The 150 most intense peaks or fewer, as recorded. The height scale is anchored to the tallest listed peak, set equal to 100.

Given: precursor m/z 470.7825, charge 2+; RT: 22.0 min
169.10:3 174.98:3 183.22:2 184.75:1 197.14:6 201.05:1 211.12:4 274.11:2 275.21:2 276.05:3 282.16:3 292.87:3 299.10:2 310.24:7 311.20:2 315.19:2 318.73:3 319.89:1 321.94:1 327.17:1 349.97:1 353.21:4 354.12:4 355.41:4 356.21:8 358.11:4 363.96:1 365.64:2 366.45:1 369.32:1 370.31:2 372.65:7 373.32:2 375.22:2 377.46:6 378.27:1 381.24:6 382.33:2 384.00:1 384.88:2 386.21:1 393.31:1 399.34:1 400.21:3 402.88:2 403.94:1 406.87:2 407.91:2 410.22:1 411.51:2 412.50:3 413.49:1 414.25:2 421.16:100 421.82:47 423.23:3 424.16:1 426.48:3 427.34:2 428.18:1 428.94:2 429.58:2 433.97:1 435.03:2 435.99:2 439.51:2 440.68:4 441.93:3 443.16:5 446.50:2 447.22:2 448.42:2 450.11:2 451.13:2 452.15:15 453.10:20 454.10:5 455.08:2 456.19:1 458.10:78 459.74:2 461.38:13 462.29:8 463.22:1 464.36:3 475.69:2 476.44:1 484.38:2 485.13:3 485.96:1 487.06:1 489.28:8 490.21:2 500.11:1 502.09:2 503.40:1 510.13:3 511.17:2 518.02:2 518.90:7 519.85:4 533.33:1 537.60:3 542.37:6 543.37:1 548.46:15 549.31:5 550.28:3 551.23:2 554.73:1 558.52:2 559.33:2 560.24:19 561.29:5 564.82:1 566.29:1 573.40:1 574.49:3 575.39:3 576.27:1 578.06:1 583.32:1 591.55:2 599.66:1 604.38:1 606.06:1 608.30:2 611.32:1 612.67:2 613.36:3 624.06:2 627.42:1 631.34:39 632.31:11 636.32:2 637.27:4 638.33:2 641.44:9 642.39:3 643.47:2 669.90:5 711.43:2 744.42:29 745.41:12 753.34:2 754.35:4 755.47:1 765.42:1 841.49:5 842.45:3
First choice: VPIAANVTR
Probability: 0.99
Formula: C41H73N13O12
Precursor error: +0.3 ppm
Share of listed intensity explained: 38%
Backbone bonds with an ion: 5 of 8
Source protein: Vegetative cell wall protein gp1 (GP1, Q9FPQ6)
Residues: 488-496
Measured neutral mass: 939.550 Da
Stretches of unproven order: N6-R9
Assigned peaks: 489.28 y4, 560.24 y5, 631.34 y6, 744.42 y7, 841.49 y8, 421.16 y8^2, 197.14 b2, 310.24 b3, 381.24 b4, 452.15 b5, 542.37 y5-18, 613.36 y6-18, 169.10 a2, 282.16 a3, 382.33 b4+i, 490.21 y4+i, 543.37 y5-18+i, 561.29 y5+i, 632.31 y6+i, 745.41 y7+i, 842.45 y8+i

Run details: Sample organism: Chlamydomonas reinhardtii. Experimental condition: run type: fraction series; material: whole cells; fraction: 50. Digested with trypsin. Fragmentation method: CID. Fragment masses are of low resolution, good to about 0.5 m/z.